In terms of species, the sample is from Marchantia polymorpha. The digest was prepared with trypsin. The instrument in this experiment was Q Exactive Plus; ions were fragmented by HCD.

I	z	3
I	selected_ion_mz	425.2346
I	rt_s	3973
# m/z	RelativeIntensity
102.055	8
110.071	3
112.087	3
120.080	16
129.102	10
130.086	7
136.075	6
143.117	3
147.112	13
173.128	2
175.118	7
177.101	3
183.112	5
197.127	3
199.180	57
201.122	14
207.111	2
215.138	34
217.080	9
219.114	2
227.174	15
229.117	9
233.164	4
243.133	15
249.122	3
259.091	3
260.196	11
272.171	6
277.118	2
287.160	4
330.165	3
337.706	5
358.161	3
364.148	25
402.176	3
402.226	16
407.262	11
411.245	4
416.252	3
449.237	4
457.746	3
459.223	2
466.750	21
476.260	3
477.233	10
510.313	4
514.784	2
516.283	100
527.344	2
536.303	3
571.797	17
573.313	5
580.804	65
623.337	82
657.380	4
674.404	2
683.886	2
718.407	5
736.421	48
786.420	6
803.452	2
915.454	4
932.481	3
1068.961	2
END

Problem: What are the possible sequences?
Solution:
#1 LEVEEFVRPR | 99%

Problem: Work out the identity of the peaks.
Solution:
102.055	imm. E
112.087	imm. R-NH3
120.080	imm. F
175.118	y1
201.122	int(EV-CO)
215.138	a2
229.117	int(EV)
243.133	b2
249.122	int(EF-CO)
259.091	int(EE)
272.171	y2
277.118	int(EF)
337.706	y5²⁺
358.161	int(EVE)
402.226	y6²⁺
411.245	y3-NH3
457.746	y7-H2O²⁺
466.750	y7²⁺
510.313	y4-NH3
516.283	y8²⁺
527.344	y4
571.797	y9-H2O²⁺
580.804	y9²⁺
657.380	y5-NH3
674.404	y5
786.420	y6-NH3
803.452	y6
915.454	y7-NH3
932.481	y7
Looks chimeric with: ILSEFIK, 2+, precursor 425.26. Ions: y1 147.112, b2 227.174, y2 260.196, y3 407.262, y4 536.303, y5 623.337, y6 736.421